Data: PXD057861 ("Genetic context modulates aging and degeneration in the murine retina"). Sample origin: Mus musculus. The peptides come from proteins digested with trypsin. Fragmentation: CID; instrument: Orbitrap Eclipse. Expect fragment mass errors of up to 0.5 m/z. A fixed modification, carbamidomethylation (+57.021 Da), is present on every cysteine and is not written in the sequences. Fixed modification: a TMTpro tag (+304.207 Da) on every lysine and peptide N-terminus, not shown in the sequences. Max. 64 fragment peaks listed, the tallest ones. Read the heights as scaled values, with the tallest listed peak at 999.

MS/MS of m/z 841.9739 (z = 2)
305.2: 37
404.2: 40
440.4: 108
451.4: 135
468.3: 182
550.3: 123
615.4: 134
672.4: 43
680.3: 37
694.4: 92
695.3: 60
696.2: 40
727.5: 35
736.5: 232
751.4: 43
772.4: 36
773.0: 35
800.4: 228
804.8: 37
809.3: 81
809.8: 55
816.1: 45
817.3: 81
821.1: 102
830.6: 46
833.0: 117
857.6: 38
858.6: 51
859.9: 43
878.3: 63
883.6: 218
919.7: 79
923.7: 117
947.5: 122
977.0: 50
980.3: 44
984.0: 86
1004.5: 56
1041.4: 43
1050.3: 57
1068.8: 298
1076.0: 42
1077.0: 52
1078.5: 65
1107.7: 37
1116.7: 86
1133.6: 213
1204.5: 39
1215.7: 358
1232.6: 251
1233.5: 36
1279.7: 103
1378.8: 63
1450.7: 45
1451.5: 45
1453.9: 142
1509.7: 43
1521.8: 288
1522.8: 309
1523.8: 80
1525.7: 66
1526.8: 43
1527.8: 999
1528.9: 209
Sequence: YFGQFGEVK, secure, 99%
Modifications: only the fixed ones
Calculated monoisotopic mass: 1681.9325 Da
Error: +0.5 ppm
Bonds covered: 8 of 8
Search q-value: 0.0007
From protein: RNA-binding protein Musashi homolog 1 (Msi1, Q61474)
Residues: 39-47
Species: Mus musculus
Precursor neutral mass: 1681.933 Da
Specificity: one end was not made by the enzyme
Peak annotations: {"440.4": "a1", "451.4": "y1", "468.3": "b1", "550.3": "y2", "615.4": "b2", "672.4": "b3", "736.5": "y4", "772.4": "a4", "800.4": "b4", "833.0": "precursor-H2O 2+", "883.6": "y5", "947.5": "b5", "1004.5": "b6", "1068.8": "y7", "1133.6": "b7", "1215.7": "y8", "1232.6": "b8", "1233.5": "b8 isotope"}